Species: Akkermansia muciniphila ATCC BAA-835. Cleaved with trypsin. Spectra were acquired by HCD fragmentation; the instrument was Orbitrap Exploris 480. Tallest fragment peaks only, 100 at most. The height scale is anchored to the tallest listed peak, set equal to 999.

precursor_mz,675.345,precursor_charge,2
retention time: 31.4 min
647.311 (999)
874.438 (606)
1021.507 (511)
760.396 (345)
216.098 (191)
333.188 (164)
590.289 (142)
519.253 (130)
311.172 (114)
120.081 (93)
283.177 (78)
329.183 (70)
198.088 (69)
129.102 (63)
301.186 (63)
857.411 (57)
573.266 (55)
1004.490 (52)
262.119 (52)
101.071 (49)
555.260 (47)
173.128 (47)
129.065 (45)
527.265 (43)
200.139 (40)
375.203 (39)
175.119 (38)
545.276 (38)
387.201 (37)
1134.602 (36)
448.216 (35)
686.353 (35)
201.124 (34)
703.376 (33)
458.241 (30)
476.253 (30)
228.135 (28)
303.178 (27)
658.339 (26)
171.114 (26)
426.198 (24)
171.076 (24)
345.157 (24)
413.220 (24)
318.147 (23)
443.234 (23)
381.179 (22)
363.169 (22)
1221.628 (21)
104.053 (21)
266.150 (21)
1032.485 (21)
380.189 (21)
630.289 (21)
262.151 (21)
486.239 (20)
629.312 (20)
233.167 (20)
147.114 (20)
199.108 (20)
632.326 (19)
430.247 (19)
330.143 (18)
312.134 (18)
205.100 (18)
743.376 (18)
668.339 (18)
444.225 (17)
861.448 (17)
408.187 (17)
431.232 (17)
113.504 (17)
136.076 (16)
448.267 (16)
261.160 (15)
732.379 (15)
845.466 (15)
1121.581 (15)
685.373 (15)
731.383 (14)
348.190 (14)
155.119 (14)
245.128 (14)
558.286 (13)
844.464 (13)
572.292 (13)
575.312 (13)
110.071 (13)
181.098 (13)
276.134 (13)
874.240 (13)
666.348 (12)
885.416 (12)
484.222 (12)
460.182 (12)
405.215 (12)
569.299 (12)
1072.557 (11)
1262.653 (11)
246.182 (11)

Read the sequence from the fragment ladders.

Given a precursor m/z of 675.345 and a charge of 2+, the neutral mass equals 1348.675 Da.

y ladder, starting at 19.018 for water plus a proton, read from the C-terminus:
y1 175.119: +156.101 = R
y2 262.151: +87.032 = S
y3 333.188: +71.037 = A
y4 448.216: +115.028 = D
y5 519.253: +71.037 = A
y 647.311: +128.058 = possibly Q, or A + G (order not shown)
y 874.438: +227.127 = possibly A + R, or L/I + N, or Q + V (order not shown)
y 1021.507: +147.069 = F
y 1134.602: +113.095 = L/I
y 1221.628: +87.026 = S
Beyond the last y ion, up to the whole peptide (MH+): 128.05 = possibly Q, or A + G (order not shown)

Reading from the N-terminal end, the b series starts at a proton (1.007):
b 129.065: +128.058 = possibly Q, or A + G (order not shown)
b 216.098: +87.033 = S
b 329.183: +113.085 = L/I
b 476.253: +147.070 = F
b 590.289: +114.036 = N
b 703.376: +113.087 = L/I
b 760.396: +57.020 = G

Given the precursor mass, the b ion at 760.396 and the y ion at 519.253 break bonds that are 71.04 apart: A

These steps get as far as <gap 128.058>SLFNLGAADASR, leaving the gaps open. Leu and Ile weigh the same, so both are written L.

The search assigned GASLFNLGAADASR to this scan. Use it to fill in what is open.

128.058 = GA (calculated 128.059)
Total: 1348.674 Da calculated, 1348.675 Da from the precursor.

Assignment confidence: 0.99
Fragment ions: 101.07 -> a2 | 120.08 -> imm. F | 129.07 -> b2 | 171.11 -> int LG | 173.13 -> int SL-CO | 175.12 -> y1 | 198.09 -> b3-H2O | 200.14 -> int NL-CO | 201.12 -> int SL | 216.10 -> b3 | 228.14 -> int NL | 233.17 -> int LF-CO | 245.13 -> y2-NH3 | 261.16 -> int LF | 262.12 -> int FN | 262.15 -> y2 | 301.19 -> a4 | 311.17 -> b4-H2O | 329.18 -> b4 | 333.19 -> y3 | 348.19 -> int SLF | 375.20 -> int LFN | 448.22 -> y4 | 458.24 -> b5-H2O | 476.25 -> b5 | 519.25 -> y5 | 573.27 -> b6-NH3 | 590.29 -> b6 | 630.29 -> y7-NH3 | 647.31 -> y7 | 666.35 -> parent-H2O++ | 685.37 -> b7-H2O | 686.35 -> b7-NH3 | 703.38 -> b7 | 743.38 -> b8-NH3 | 760.40 -> b8 | 857.41 -> y9-NH3 | 874.44 -> y9 | 1004.49 -> y10-NH3 | 1021.51 -> y10 | 1134.60 -> y11 | 1221.63 -> y12